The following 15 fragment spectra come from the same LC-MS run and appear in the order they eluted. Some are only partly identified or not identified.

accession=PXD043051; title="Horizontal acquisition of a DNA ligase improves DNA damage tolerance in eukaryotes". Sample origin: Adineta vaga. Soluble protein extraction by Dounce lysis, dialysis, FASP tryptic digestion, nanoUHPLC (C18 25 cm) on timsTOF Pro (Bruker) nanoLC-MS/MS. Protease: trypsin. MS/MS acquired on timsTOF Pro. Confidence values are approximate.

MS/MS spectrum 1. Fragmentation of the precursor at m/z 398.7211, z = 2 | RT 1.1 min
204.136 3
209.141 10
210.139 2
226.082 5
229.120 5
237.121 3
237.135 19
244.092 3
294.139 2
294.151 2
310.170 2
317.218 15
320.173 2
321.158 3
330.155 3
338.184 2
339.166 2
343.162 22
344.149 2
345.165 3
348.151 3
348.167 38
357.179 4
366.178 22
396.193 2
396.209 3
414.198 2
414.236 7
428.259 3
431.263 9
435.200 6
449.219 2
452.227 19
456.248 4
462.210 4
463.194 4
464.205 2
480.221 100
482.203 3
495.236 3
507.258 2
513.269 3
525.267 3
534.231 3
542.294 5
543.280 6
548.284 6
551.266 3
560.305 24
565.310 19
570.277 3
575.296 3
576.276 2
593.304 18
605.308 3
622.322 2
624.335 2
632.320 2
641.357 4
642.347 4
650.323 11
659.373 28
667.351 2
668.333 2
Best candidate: HVENLGK (confidence 99%)
Peak identities:
204.136,y2
317.218,y3
431.263,y4
560.305,y5
659.373,y6
237.135,b2
366.178,b3
480.221,b4
593.304,b5
650.323,b6
414.236,y4-NH3
542.294,y5-H2O
543.280,y5-NH3
641.357,y6-H2O
642.347,y6-NH3
348.167,b3-H2O
462.210,b4-H2O
463.194,b4-NH3
575.296,b5-H2O
576.276,b5-NH3
632.320,b6-H2O
209.141,a2
338.184,a3
452.227,a4
565.310,a5
226.082,int(EN-H2O)
229.120,int(VE)
244.092,int(EN)
339.166,int(ENL-H2O)
343.162,int(VEN)
357.179,int(ENL)
414.198,int(ENLG)
456.248,int(VENL)

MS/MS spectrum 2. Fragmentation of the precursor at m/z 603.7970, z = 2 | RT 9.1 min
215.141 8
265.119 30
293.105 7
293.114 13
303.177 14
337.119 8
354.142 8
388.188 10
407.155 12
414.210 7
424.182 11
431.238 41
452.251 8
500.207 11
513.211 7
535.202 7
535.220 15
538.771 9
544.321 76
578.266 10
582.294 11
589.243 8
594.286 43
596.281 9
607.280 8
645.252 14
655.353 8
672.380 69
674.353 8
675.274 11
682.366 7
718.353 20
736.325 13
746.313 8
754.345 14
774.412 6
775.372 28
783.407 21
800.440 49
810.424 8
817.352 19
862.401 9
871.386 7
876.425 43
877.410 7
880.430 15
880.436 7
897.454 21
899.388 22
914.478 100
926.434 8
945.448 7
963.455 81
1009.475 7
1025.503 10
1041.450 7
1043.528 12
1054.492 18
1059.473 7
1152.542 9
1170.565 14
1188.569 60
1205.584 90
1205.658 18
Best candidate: YENQQLQQR (confidence 99%)
Peak identities:
303.177,y2
431.238,y3
544.321,y4
672.380,y5
800.440,y6
914.478,y7
1043.528,y8
293.114,b2
407.155,b3
535.220,b4
414.210,y3-NH3
655.353,y5-NH3
783.407,y6-NH3
897.454,y7-NH3
1025.503,y8-H2O
265.119,a2
500.207,int(ENQQ)

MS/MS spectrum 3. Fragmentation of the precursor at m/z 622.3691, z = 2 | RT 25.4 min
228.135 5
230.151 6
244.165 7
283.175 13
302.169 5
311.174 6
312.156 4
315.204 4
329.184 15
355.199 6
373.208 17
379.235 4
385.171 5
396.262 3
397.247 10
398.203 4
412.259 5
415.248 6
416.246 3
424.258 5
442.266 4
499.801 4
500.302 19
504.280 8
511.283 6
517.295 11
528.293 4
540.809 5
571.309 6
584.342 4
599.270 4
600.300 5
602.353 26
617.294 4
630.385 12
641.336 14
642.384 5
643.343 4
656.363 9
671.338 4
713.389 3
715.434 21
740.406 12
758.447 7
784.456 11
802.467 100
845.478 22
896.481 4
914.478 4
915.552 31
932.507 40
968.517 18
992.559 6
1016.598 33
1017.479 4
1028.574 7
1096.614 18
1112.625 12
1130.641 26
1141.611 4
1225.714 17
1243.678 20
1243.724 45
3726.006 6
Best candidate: LNTISLTKPEK (confidence 99%)
Peak identities:
373.208,y3
602.353,y5
715.434,y6
802.467,y7
915.552,y8
1016.598,y9
1130.641,y10
228.135,b2
329.184,b3
442.266,b4
642.384,b6
355.199,y3-H2O
584.342,y5-H2O
784.456,y7-H2O
499.801,y9-H2O++
1112.625,y10-H2O
311.174,b3-H2O
312.156,b3-NH3
424.258,b4-H2O
511.283,b5-H2O
1243.724,parent
230.151,int(TK)
302.169,int(TIS)

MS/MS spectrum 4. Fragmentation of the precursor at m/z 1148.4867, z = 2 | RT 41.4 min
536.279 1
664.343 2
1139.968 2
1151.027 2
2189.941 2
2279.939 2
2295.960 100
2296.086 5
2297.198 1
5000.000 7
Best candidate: GLEHVQPMMC(cam)GSC(cam)SNENAFK (confidence 60%)
Peak identities:
536.279,b5
664.343,b6
1139.968,parent-NH3++
2295.960,parent

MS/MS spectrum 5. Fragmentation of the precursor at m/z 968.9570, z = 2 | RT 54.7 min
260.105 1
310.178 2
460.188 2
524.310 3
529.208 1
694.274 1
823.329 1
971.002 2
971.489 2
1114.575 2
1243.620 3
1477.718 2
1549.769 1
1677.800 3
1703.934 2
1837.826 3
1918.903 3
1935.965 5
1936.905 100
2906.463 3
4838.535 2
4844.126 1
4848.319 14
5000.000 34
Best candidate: VC(cam)EASFEFDKAETLYK (confidence 90%)
Peak identities:
310.178,y2
524.310,y4
1114.575,y9
1243.620,y10
1477.718,y12
1677.800,y14
1837.826,y15
260.105,b2
460.188,b4
823.329,b7
529.208,b5-H2O
1936.905,parent

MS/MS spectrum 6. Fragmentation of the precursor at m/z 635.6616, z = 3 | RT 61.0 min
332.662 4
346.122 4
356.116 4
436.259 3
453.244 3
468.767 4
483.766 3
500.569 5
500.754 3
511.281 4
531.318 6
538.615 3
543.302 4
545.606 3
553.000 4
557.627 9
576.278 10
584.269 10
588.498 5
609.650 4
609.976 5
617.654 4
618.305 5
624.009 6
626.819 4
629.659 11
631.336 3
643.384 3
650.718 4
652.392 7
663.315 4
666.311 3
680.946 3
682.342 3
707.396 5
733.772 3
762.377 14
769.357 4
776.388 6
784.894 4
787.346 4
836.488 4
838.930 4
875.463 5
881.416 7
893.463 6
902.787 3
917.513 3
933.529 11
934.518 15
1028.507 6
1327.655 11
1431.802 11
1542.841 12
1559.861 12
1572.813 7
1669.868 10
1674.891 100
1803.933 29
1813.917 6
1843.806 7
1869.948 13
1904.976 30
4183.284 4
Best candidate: TEDQEQLKPWNLYLK (confidence 90%)
Peak identities:
933.529,y7
531.318,y8++
1431.802,y11
1559.861,y12
1674.891,y13
1803.933,y14
346.122,b3
707.396,y11-H2O++
1542.841,y12-NH3
893.463,y14-H2O++
629.659,parent-H2O+++
1904.976,parent

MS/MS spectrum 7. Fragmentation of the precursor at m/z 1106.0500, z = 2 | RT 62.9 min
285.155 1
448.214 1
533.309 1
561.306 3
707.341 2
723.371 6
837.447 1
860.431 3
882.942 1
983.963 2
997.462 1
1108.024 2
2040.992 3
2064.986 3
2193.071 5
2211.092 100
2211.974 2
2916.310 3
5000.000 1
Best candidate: GINYIYLFETHHYGQEVK (confidence 90%)
Peak identities:
723.371,y6
860.431,y7
2040.992,y16
285.155,b3
448.214,b4
561.306,b5
837.447,b7
2064.986,b17
707.341,b6-NH3
533.309,a5
2211.092,parent

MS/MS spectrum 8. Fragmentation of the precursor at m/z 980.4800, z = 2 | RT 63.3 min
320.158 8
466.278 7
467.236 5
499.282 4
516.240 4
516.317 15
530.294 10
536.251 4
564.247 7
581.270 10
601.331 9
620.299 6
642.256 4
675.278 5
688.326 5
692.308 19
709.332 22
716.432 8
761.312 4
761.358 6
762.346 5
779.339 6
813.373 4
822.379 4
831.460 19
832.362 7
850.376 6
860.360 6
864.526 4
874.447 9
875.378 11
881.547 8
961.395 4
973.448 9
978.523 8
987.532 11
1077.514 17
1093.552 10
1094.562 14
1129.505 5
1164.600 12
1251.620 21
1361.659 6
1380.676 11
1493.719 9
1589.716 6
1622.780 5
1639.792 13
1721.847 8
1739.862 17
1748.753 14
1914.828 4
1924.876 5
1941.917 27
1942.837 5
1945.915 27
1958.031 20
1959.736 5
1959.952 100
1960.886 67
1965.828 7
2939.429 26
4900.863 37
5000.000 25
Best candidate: GYVFNQSADFDTVQQIK (confidence 99%)
Peak identities:
516.317,y4
716.432,y6
831.460,y7
978.523,y8
1093.552,y9
1164.600,y10
1251.620,y11
1493.719,y13
1739.862,y15
320.158,b3
467.236,b4
581.270,b5
709.332,b6
1129.505,b10
499.282,y4-NH3
1361.659,y12-H2O
1622.780,y14-H2O
1721.847,y15-H2O
564.247,b5-NH3
692.308,b6-NH3
779.339,b7-NH3
850.376,b8-NH3
1959.952,parent
1094.562,y9 13C

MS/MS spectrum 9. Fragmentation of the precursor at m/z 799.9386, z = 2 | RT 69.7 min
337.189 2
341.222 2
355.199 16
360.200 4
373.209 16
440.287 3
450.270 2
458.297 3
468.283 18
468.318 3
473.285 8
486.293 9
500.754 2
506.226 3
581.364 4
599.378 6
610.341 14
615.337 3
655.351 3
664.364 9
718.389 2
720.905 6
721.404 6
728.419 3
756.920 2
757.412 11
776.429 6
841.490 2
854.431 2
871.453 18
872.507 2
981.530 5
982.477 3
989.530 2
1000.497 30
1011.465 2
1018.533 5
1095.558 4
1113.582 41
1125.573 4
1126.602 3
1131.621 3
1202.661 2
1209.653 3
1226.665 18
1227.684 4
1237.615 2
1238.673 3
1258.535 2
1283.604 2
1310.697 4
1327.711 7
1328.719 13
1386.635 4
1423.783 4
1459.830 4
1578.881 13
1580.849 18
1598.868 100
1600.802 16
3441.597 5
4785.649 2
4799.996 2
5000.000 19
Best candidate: SALTIIENFHINAR (confidence 99%)
Peak identities:
360.200,y3
473.285,y4
610.341,y5
757.412,y6
871.453,y7
1000.497,y8
500.754,y8++
1113.582,y9
1226.665,y10
1327.711,y11
664.364,y11++
720.905,y12++
373.209,b4
486.293,b5
599.378,b6
728.419,b7
989.530,b9
1126.602,b10
854.431,y7-NH3
982.477,y8-H2O
1209.653,y10-NH3
1310.697,y11-NH3
655.351,y11-H2O++
1423.783,y12-NH3
355.199,b4-H2O
468.283,b5-H2O
581.364,b6-H2O
458.297,a5
1598.868,parent
721.404,y12++ 13C

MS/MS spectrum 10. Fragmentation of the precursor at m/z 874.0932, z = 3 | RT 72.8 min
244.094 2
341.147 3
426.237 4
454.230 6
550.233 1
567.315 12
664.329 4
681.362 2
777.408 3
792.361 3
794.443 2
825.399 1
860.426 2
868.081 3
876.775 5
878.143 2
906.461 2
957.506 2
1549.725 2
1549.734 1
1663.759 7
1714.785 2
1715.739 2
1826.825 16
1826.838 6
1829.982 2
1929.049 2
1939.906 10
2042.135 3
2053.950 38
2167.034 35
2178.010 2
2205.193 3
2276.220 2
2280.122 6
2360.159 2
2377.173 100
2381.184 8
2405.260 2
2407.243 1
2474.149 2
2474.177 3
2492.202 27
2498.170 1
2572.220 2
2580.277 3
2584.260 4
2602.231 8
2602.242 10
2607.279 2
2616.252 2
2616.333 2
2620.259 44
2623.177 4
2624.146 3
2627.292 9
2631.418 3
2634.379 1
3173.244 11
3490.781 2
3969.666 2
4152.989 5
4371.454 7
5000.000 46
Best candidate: GADPILNLFNDRDEQIESM(ox)GIEK (confidence 90%)
Peak identities:
1826.825,y15
1939.906,y16
2053.950,y17
2167.034,y18
2280.122,y19
2377.173,y20
2492.202,y21
244.094,b3
341.147,b4
454.230,b5
567.315,b6
681.362,b7
794.443,b8
906.461,b16++
2474.149,b22
2360.159,y20-NH3
2474.177,y21-H2O
664.329,b7-NH3
777.408,b8-NH3
426.237,a5
868.081,parent-H2O+++
2620.259,parent

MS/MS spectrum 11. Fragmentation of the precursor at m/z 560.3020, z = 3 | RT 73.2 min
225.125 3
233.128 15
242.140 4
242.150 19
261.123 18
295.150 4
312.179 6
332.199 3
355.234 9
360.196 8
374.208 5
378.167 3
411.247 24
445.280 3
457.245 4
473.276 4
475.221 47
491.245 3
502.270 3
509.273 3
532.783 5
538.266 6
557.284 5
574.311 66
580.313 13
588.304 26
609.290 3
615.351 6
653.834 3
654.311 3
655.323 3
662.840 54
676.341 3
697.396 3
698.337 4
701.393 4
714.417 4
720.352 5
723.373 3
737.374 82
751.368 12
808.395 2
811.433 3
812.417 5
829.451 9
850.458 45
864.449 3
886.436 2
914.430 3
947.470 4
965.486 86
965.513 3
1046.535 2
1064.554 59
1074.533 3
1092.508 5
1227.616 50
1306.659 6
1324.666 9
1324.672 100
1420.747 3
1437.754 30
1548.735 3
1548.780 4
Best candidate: LQLPYVDLYYVHR (confidence 99%)
Peak identities:
312.179,y2
411.247,y3
574.311,y4
737.374,y5
850.458,y6
965.486,y7
1064.554,y8
532.783,y8++
1227.616,y9
1324.666,y10
662.840,y10++
1437.754,y11
242.150,b2
355.234,b3
615.351,b5
714.417,b6
829.451,b7
295.150,y2-NH3
557.284,y4-NH3
720.352,y5-NH3
947.470,y7-H2O
1046.535,y8-H2O
1306.659,y10-H2O
653.834,y10-H2O++
1548.780,y12-NH3
225.125,b2-NH3
697.396,b6-NH3
811.433,b7-H2O
812.417,b7-NH3
233.128,int(PY-CO)
261.123,int(PY)
374.208,int(LPY)
378.167,int(YVD)
473.276,int(LPYV)
475.221,int(PYVD)
502.270,int(QLPY)
588.304,int(PYVDL)
751.368,int(PYVDLY)

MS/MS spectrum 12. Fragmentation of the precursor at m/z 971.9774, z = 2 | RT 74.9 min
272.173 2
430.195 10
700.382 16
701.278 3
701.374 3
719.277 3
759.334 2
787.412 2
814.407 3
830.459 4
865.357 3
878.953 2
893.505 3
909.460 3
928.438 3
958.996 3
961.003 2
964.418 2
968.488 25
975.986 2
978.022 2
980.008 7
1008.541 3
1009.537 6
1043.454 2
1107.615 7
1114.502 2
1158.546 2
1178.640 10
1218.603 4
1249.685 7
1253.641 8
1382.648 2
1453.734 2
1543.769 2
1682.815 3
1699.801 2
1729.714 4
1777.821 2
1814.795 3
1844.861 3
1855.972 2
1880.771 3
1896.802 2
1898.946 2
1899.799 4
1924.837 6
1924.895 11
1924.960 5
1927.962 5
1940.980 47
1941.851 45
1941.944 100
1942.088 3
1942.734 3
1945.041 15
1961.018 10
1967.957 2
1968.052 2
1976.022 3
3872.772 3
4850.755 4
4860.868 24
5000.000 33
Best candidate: SQDVILEDDIDPPFSPR (confidence 90%)
Peak identities:
272.173,y2
700.382,y6
1158.546,y10
430.195,b4
1382.648,y12-H2O

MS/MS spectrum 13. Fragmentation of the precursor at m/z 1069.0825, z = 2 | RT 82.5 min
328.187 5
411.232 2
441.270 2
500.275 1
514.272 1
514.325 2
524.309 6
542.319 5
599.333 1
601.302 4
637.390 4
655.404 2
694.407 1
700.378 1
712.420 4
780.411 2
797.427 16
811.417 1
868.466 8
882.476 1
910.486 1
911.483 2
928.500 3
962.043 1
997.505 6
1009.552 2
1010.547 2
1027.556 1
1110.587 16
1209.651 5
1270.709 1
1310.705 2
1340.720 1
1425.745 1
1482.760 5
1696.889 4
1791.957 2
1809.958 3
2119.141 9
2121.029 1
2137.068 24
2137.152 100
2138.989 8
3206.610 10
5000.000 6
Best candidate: DVLITLGDTVLEAPTSVHTR (confidence 99%)
Peak identities:
599.333,y5
700.378,y6
797.427,y7
868.466,y8
997.505,y9
1110.587,y10
1209.651,y11
1310.705,y12
1425.745,y13
1482.760,y14
1696.889,y16
1809.958,y17
962.043,y18++
328.187,b3
441.270,b4
542.319,b5
655.404,b6
712.420,b7
928.500,b9
1027.556,b10
1340.720,b13
780.411,y7-NH3
1791.957,y17-H2O
524.309,b5-H2O
637.390,b6-H2O
694.407,b7-H2O
910.486,b9-H2O
1009.552,b10-H2O
514.325,a5
2137.152,parent
1010.547,b10-H2O 13C

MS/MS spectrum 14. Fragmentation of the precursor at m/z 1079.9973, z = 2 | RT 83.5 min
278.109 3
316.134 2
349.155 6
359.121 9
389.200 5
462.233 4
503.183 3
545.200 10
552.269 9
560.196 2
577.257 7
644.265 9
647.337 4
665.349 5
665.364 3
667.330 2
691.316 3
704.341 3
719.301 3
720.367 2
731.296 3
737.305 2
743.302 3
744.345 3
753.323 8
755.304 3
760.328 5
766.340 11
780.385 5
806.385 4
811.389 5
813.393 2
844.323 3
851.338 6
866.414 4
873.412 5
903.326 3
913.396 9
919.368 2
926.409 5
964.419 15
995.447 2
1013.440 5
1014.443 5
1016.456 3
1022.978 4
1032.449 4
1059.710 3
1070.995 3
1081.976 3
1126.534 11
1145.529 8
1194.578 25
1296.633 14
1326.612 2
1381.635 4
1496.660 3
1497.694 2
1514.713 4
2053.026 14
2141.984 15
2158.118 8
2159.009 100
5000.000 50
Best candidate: NYAIDDC(cam)IPLAFGDFNADK (confidence 90%)
Peak identities:
766.340,y7
913.396,y8
1194.578,y11
1022.978,y18++
278.109,b2
349.155,b3
462.233,b4
577.257,b5
691.316,y6-H2O
1014.443,y18-NH3++
1070.995,parent-H2O++

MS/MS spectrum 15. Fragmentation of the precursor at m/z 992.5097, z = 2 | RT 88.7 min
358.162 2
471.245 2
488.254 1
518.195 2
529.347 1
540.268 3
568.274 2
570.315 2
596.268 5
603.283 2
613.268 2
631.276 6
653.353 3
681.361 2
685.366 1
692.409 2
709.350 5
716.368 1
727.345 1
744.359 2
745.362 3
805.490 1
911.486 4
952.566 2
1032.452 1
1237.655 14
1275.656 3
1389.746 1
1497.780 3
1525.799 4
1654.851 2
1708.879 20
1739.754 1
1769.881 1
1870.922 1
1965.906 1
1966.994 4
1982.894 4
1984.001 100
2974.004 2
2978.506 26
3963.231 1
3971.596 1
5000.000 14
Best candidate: LTDEHIC(cam)YFLYQILR (confidence 90%)
Peak identities:
529.347,y4
692.409,y5
805.490,y6
952.566,y7
1275.656,y9
1525.799,y11
1654.851,y12
1769.881,y13
1870.922,y14
596.268,b5
709.350,b6
1032.452,b8
568.274,a5
681.361,a6
1984.001,parent
Apparently also in the isolation window: EDLLC(cam)IPEVNINPLGER [z=2] - b3 358.162, b4 471.245, b5 631.276, y6 685.366, b6 744.359, y11 1237.655